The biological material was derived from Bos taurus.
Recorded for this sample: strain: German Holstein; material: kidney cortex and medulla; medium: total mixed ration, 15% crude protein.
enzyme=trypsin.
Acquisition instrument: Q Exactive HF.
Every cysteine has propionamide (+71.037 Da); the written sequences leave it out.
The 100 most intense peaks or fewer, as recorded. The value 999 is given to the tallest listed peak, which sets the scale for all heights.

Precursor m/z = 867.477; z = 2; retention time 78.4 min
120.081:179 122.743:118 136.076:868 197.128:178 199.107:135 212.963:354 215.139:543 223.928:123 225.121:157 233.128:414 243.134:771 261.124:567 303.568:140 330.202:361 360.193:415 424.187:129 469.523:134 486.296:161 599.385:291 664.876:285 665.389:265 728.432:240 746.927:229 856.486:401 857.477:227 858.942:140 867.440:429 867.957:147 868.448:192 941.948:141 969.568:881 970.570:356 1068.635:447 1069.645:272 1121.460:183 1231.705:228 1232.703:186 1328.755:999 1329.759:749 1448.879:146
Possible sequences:
1. EIYPYVIQELRPTL: 0.99
PTMs: none
Chemical formula: C82H128N18O23
Matched intensity: 75%
Cleavages seen: 10 of 13
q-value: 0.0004
Protein match: Cytochrome c oxidase subunit 5A, mitochondrial (COX5A, P00426)
Location: 123-136
Protein's organism: Bos taurus
Observed mass: 1732.939 Da
Order not shown by the fragments: E1-I2, P12-L14
Interpreted peaks:
1328.76: y11
969.57: y8
136.08: immonium Y
243.13: b2
1329.76: y11 isotope
261.12: int YP
215.14: a2
1068.64: y9
360.19: int PYV
233.13: int YP-CO
856.49: y7
330.20: y3
970.57: y8 isotope
599.39: y5
664.88: y11 2+
1069.65: y9 isotope
728.43: y6
1231.71: y10
1232.70: y10 isotope
486.30: y4
225.12: b2-H2O
199.11: int PT
424.19: int YPY